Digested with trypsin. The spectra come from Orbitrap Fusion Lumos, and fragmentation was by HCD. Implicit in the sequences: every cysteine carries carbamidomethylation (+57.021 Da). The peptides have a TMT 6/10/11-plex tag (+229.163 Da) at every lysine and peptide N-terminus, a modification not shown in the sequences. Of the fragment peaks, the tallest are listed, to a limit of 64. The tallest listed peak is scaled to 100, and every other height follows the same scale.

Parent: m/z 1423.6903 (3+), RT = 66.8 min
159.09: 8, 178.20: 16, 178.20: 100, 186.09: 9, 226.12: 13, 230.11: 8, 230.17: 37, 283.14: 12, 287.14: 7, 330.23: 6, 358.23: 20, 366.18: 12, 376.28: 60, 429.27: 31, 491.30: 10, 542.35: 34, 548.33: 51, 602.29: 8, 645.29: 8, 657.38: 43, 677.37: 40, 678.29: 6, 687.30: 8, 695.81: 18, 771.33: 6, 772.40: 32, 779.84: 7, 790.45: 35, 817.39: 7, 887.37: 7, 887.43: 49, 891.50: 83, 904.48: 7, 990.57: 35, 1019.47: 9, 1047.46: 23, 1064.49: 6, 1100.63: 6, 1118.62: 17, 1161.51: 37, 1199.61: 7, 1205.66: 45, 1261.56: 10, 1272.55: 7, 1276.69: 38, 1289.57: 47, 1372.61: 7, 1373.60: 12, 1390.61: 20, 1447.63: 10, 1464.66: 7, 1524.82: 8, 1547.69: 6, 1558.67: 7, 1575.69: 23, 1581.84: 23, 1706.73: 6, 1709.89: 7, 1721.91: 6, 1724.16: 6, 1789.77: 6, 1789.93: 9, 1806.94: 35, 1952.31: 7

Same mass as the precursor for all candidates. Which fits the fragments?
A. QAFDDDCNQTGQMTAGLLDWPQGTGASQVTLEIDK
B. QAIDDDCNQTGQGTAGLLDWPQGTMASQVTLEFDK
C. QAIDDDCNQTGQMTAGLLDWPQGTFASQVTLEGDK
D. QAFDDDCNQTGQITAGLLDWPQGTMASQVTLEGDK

QAIDDDCNQTGQMTAGLLDWPQGTFASQVTLEGDK, option C.

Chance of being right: 0.99
Annotation:
- 376.28: y1
- 491.30: y2
- 548.33: y3
- 677.37: y4
- 790.45: y5
- 891.50: y6
- 990.57: y7
- 1118.62: y8
- 1205.66: y9
- 1276.69: y10
- 1524.82: y12
- 1581.84: y13
- 1709.89: y14
- 1806.94: y15
- 358.23: b1
- 429.27: b2
- 542.35: b3
- 657.38: b4
- 772.40: b5
- 887.43: b6
- 1047.46: b7
- 1161.51: b8
- 1289.57: b9
- 1390.61: b10
- 1447.63: b11
- 1575.69: b12
- 1706.73: b13
- 1100.63: y8-H2O
- 1789.93: y15-NH3
- 1272.55: b9-NH3
- 1372.61: b10-H2O
- 1373.60: b10-NH3
- 1558.67: b12-NH3
- 1789.77: b14-H2O
- 330.23: a1
- 1019.47: a7
- 1261.56: a9
- 1547.69: a12
- 186.09: internal GQ
- 226.12: internal PQ
- 230.11: internal QT
- 283.14: internal PQG
- 287.14: internal QTG
- 602.29: internal PQGTFA
- 159.09: W immonium
- 230.17: tag ion